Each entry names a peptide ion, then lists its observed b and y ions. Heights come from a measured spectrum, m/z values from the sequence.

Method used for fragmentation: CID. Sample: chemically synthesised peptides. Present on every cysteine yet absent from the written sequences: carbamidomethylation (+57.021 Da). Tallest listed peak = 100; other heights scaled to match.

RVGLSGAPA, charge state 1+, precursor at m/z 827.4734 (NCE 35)
256.177 [4] "b2+",
258.145 [1] "y3+",
313.198 [6] "b3+",
315.166 [1] "y4+",
402.198 [2] "y5+",
426.282 [15] "b4+",
513.314 [19] "b5+",
570.336 [61] "b6+",
572.304 [3] "y7+",
641.373 [100] "b7+",
671.372 [8] "y8+",
738.426 [88] "b8+"

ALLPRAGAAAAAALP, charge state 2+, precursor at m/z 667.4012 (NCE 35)
229.155 [1] "y2+",
298.213 [1] "b3+",
300.192 [1] "y3+",
340.216 [1] "b7++",
371.229 [1] "y4+",
395.265 [1] "b4+",
411.253 [1] "b9++",
442.266 [1] "y5+",
470.272 [1] "y11++",
482.290 [1] "b11++",
513.303 [1] "y6+",
517.809 [4] "b12++",
518.799 [1] "y12++",
551.366 [1] "b5+",
553.327 [45] "b13++",
575.341 [1] "y13++",
584.340 [1] "y7+",
609.870 [100] "b14++",
622.404 [1] "b6+",
631.883 [1] "y14++",
679.425 [1] "b7+",
712.399 [1] "y9+",
750.462 [1] "b8+",
783.436 [1] "y10+",
821.499 [1] "b9+",
892.536 [1] "b10+",
939.537 [1] "y11+",
963.573 [1] "b11+",
1034.611 [1] "b12+",
1036.590 [1] "y12+",
1105.648 [4] "b13+",
1149.674 [1] "y13+",
1218.732 [2] "b14+",
1262.758 [1] "y14+"

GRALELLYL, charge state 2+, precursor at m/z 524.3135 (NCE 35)
214.130 [1] "b2+",
264.150 [1] "b5++",
285.167 [1] "b3+",
295.165 [34] "y2+",
320.692 [1] "b6++",
377.235 [5] "b7++",
398.251 [1] "b4+",
408.249 [4] "y3+",
458.766 [100] "b8++",
495.803 [6] "y8++",
527.294 [1] "b5+",
640.378 [7] "b6+",
650.376 [1] "y5+",
753.462 [51] "b7+",
763.460 [1] "y6+",
834.497 [1] "y7+",
916.525 [16] "b8+",
990.598 [1] "y8+"

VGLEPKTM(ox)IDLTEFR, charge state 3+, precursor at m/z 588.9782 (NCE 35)
175.119 [1] "y1+",
226.119 [2] "y3++",
270.181 [7] "b3+",
276.642 [1] "y4++",
322.187 [9] "y2+",
333.184 [1] "y5++",
363.213 [1] "b7++",
390.698 [2] "y6++",
399.224 [29] "b4+",
436.731 [4] "b8++",
447.240 [2] "y7++",
451.230 [8] "y3+",
493.273 [4] "b9++",
496.277 [2] "b5+",
550.786 [29] "b10++",
552.278 [27] "y4+",
571.282 [14] "y9++",
607.328 [11] "b11++",
624.372 [1] "b6+",
635.329 [4] "y10++",
657.852 [6] "b12++",
665.362 [15] "y5+",
683.855 [100] "y11++",
722.374 [4] "b13++",
725.419 [2] "b7+",
748.377 [43] "y12++",
780.389 [13] "y6+",
795.908 [6] "b14++",
804.919 [43] "y13++",
833.429 [73] "y14++",
872.455 [4] "b8+",
893.473 [4] "y7+",
985.539 [2] "b9+",
1040.508 [1] "y8+",
1100.566 [2] "b10+",
1141.556 [1] "y9+",
1213.650 [1] "b11+",
1269.651 [1] "y10+",
1314.697 [1] "b12+"

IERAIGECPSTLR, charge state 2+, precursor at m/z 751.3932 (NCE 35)
243.134 [3] "b2+",
288.203 [2] "y2+",
367.187 [1] "y6++",
385.214 [1] "b7++",
389.251 [2] "y3+",
399.235 [14] "b3+",
460.219 [1] "y8++",
465.229 [1] "b8++",
470.272 [5] "b4+",
476.283 [2] "y4+",
516.761 [1] "y9++",
552.279 [1] "y10++",
557.271 [2] "b10++",
573.336 [20] "y5+",
583.356 [10] "b5+",
607.795 [1] "b11++",
630.330 [100] "y11++",
640.378 [7] "b6+",
664.337 [1] "b12++",
694.851 [7] "y12++",
733.366 [77] "y6+",
769.420 [42] "b7+",
862.409 [8] "y7+",
919.430 [50] "y8+",
929.451 [22] "b8+",
1026.504 [1] "b9+",
1032.514 [23] "y9+",
1103.551 [38] "y10+",
1113.536 [6] "b10+",
1214.583 [6] "b11+",
1259.652 [1] "y11+",
1327.667 [17] "b12+"

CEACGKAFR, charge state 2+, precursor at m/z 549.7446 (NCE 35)
175.119 [30] "y1+",
261.163 [19] "y4++",
290.081 [56] "b2+",
322.187 [26] "y2+",
361.118 [50] "b3+",
369.689 [10] "y6++",
389.155 [9] "b7++",
393.224 [52] "y3+",
405.208 [66] "y7++",
462.689 [40] "b8++",
469.729 [65] "y8++",
521.148 [92] "b4+",
521.319 [92] "y4+",
578.170 [85] "b5+",
578.341 [85] "y5+",
706.265 [19] "b6+",
738.372 [66] "y6+",
777.302 [6] "b7+",
809.409 [100] "y7+",
924.370 [39] "b8+",
938.451 [4] "y8+"

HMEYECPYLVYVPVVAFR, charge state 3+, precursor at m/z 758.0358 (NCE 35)
269.107 [1] "b2+",
281.110 [1] "b4++",
296.184 [1] "y5++",
322.187 [2] "y2+",
344.711 [9] "y6++",
345.631 [3] "b5++",
393.224 [3] "y3+",
394.245 [3] "y7++",
398.149 [1] "b3+",
425.647 [2] "b6++",
474.173 [5] "b7++",
475.777 [1] "y8++",
492.293 [4] "y4+",
525.311 [6] "y9++",
555.705 [13] "b8++",
561.213 [2] "b4+",
591.361 [3] "y5+",
612.247 [43] "b9++",
661.781 [95] "b10++",
663.384 [9] "y11++",
688.414 [100] "y6+",
690.255 [13] "b5+",
711.911 [5] "y12++",
743.312 [77] "b11++",
787.482 [27] "y7+",
792.847 [92] "b12++",
841.373 [5] "b13++",
850.286 [11] "b6+",
856.447 [1] "y14++",
890.907 [6] "b14++",
937.979 [2] "y15++",
940.442 [8] "b15++",
947.339 [2] "b7+",
950.546 [61] "y8+",
975.960 [3] "b16++",
1002.500 [4] "y16++",
1049.494 [23] "b17++",
1049.614 [23] "y9+",
1110.402 [11] "b8+",
1162.698 [4] "y10+",
1223.486 [11] "b9+",
1322.554 [7] "b10+",
1325.762 [1] "y11+",
1485.618 [1] "b11+",
1584.686 [1] "b12+"

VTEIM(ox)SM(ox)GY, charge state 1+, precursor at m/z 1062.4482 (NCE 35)
330.166 [5] "b3+",
386.138 [6] "y3+",
443.250 [6] "b4+",
473.170 [29] "y4+",
590.285 [54] "b5+",
620.205 [89] "y5+",
677.317 [17] "b6+",
733.290 [66] "y6+",
824.353 [100] "b7+",
862.332 [20] "y7+",
881.374 [63] "b8+",
963.380 [8] "y8+"

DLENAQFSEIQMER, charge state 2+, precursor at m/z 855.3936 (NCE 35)
304.162 [9] "y2+",
358.161 [4] "b3+",
435.202 [30] "y3+",
472.204 [5] "b4+",
520.247 [1] "y8++",
543.241 [38] "b5+",
563.261 [74] "y4+",
584.277 [2] "y9++",
619.795 [1] "y10++",
671.299 [22] "b6+",
676.345 [52] "y5+",
676.817 [52] "y11++",
741.338 [26] "y12++",
797.880 [2] "y13++",
805.387 [30] "y6+",
818.368 [41] "b7+",
892.419 [100] "y7+",
905.400 [9] "b8+",
1034.443 [15] "b9+",
1039.488 [98] "y8+",
1147.527 [38] "b10+",
1167.546 [57] "y9+",
1238.583 [23] "y10+",
1275.585 [21] "b11+",
1352.626 [18] "y11+",
1406.626 [12] "b12+",
1481.669 [2] "y12+",
1535.668 [12] "b13+",
1594.753 [1] "y13+"

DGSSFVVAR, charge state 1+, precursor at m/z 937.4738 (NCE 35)
345.224 [1] "y3+",
347.120 [1] "b4+",
444.293 [1] "y4+",
494.188 [1] "b5+",
591.361 [2] "y5+",
593.257 [1] "b6+",
678.393 [1] "y6+",
692.325 [1] "b7+",
763.362 [1] "b8+",
765.425 [1] "y7+",
822.447 [100] "y8+"

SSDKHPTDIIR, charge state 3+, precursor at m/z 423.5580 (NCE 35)
175.071 [8] "b2+",
175.119 [8] "y1+",
201.147 [1] "y3++",
258.661 [1] "y4++",
278.130 [2] "b5++",
288.203 [3] "y2+",
290.098 [2] "b3+",
309.184 [1] "y5++",
326.656 [1] "b6++",
357.711 [100] "y6++",
377.180 [7] "b7++",
401.287 [12] "y3+",
426.240 [2] "y7++",
434.693 [5] "b8++",
490.288 [10] "y8++",
491.235 [4] "b9++",
516.314 [26] "y4+",
547.777 [26] "b10++",
547.801 [26] "y9++",
555.252 [14] "b5+",
591.317 [8] "y10++",
617.362 [13] "y5+",
652.305 [1] "b6+",
714.414 [13] "y6+",
753.353 [1] "b7+",
851.473 [2] "y7+",
868.380 [1] "b8+",
981.464 [1] "b9+"

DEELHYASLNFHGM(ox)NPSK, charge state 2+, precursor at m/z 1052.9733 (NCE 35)
331.198 [11] "y3+",
374.119 [8] "b3+",
445.241 [7] "y4+",
487.203 [4] "b4+",
524.237 [1] "y9++",
592.276 [5] "y5+",
624.262 [53] "b5+",
624.296 [53] "y11++",
649.297 [34] "y6+",
659.814 [1] "y12++",
660.299 [1] "b11++",
741.346 [9] "y13++",
757.339 [2] "b13++",
786.356 [31] "y7+",
787.326 [96] "b6+",
809.875 [66] "y14++",
858.363 [81] "b7+",
866.417 [43] "y15++",
887.878 [21] "b15++",
930.939 [19] "y16++",
933.425 [28] "y8+",
936.404 [8] "b16++",
945.395 [22] "b8+",
979.921 [29] "b17++",
995.460 [58] "y17++",
1047.468 [1] "y9+",
1058.479 [8] "b9+",
1160.552 [29] "y10+",
1172.522 [26] "b10+",
1247.584 [77] "y11+",
1318.621 [100] "y12+",
1319.590 [65] "b11+",
1456.649 [39] "b12+",
1481.684 [75] "y13+",
1513.671 [7] "b13+",
1618.743 [13] "y14+",
1660.706 [10] "b14+",
1731.827 [1] "y15+",
1774.749 [17] "b15+",
1860.870 [1] "y16+",
1958.834 [1] "b17+"

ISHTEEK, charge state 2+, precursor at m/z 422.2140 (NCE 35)
147.113 [8] "y1+",
201.123 [12] "b2+",
276.155 [51] "y2+",
322.156 [100] "y5++",
338.182 [7] "b3+",
349.161 [2] "b6++",
365.672 [54] "y6++",
439.230 [4] "b4+",
506.246 [21] "y4+",
568.273 [44] "b5+",
643.305 [31] "y5+",
697.315 [17] "b6+",
730.337 [12] "y6+"

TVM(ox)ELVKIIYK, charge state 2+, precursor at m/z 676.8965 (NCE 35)
201.123 [2] "b2+",
310.176 [15] "y2+",
348.159 [3] "b3+",
382.257 [1] "y6++",
409.228 [1] "b7++",
423.260 [12] "y3+",
438.799 [1] "y7++",
465.770 [1] "b8++",
477.201 [5] "b4+",
503.321 [2] "y8++",
522.312 [1] "b9++",
536.344 [16] "y4+",
576.839 [100] "y9++",
590.285 [6] "b5+",
626.373 [7] "y10++",
664.439 [19] "y5+",
689.354 [6] "b6+",
763.508 [21] "y6+",
817.449 [2] "b7+",
876.592 [14] "y7+",
930.533 [10] "b8+",
1005.634 [15] "y8+",
1043.617 [15] "b9+",
1152.670 [14] "y9+",
1206.680 [6] "b10+",
1251.738 [1] "y10+"